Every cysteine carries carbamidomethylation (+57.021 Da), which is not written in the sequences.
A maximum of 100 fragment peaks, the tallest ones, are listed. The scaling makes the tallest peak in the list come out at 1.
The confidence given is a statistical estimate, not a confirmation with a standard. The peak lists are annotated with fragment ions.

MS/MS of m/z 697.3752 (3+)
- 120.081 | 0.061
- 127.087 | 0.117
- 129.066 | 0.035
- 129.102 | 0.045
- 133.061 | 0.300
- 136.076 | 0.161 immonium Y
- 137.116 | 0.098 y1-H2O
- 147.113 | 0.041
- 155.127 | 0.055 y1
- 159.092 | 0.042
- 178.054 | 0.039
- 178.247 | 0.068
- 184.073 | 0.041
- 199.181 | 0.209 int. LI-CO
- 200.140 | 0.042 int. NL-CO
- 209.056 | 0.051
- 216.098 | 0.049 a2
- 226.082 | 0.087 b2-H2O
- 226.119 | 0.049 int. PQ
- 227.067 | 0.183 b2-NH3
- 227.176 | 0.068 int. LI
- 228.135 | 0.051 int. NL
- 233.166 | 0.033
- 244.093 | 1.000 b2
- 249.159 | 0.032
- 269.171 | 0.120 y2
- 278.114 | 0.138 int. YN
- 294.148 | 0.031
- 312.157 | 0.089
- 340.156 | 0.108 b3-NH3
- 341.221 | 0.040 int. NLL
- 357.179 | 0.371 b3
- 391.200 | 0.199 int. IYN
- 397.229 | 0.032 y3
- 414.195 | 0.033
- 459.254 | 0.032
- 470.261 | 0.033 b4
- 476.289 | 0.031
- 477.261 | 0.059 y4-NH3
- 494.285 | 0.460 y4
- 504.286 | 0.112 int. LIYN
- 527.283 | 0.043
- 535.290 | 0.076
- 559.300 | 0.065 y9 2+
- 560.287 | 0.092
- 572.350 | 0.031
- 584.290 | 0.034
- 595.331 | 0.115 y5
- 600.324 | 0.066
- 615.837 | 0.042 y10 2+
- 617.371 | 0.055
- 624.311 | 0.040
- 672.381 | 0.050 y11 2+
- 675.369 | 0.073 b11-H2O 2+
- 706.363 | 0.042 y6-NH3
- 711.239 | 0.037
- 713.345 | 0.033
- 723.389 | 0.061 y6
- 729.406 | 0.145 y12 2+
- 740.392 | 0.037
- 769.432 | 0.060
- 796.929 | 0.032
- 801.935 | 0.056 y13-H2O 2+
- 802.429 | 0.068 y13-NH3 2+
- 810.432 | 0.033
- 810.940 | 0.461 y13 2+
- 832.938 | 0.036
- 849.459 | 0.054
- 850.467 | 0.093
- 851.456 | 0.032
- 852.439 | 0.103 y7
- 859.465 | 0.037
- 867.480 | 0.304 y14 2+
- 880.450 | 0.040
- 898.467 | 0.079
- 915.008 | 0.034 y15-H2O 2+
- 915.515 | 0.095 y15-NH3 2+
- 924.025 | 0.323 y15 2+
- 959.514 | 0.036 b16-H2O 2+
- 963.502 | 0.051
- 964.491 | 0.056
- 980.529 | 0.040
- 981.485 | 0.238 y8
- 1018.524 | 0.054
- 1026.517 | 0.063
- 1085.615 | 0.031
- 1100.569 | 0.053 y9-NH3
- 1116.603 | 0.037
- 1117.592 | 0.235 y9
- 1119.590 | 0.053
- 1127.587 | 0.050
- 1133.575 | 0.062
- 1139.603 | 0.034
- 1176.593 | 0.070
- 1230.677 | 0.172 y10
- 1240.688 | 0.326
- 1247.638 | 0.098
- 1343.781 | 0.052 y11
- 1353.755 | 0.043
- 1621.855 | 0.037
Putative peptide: DQLIYNLLK[+8.0142]EEQTPQNK[+8.0142]
Confidence: 99%
Modified residues: a heavy SILAC label on K9 and a heavy SILAC label on K17; Chemical formula: C79[13C]12H148N20[15N]4O31; Precursor error: +0.5 ppm; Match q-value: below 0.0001; Protein match: L-lactate dehydrogenase A chain (LDHA, P00338); Location: 6-22; Species: Homo sapiens

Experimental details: The analysed material came from Homo sapiens. Experimental condition: strain: PC-3; material: cells; extract: streptavidin pull-down of APEX-biotinylated proteins; silac mix: light empty-vector APEX control and heavy APEX-G3BP1. Proteins were proteolysed with trypsin. The spectra come from Orbitrap Fusion Lumos, and fragmentation was by HCD.